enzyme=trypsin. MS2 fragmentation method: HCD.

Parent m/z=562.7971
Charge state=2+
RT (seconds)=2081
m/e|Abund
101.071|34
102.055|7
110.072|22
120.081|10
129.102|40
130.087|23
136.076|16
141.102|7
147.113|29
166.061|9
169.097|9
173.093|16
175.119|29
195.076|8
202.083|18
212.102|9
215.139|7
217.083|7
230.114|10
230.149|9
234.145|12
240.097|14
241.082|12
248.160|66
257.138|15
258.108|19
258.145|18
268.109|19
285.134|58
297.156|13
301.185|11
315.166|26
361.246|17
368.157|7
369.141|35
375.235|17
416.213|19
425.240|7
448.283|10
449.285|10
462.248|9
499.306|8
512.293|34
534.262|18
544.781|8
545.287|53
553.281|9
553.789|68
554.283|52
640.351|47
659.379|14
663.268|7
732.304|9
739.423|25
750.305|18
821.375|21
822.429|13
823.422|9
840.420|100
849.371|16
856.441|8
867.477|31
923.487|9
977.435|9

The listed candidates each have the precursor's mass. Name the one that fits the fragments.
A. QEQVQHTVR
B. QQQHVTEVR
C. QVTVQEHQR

(A)

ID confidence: confident
Peak labels: 101.071 (a1), 102.055 (imm E), 110.072 (imm H), 175.119 (y1), 230.114 (a2), 240.097 (b2-H2O), 241.082 (b2-NH3), 258.108 (b2), 368.157 (b3-H2O), 369.141 (b3-NH3), 375.235 (y3), 425.240 (y7-H2O^2), 512.293 (y4), 553.789 (prec-H2O^2), 554.283 (prec-NH3^2), 640.351 (y5), 739.423 (y6), 867.477 (y7)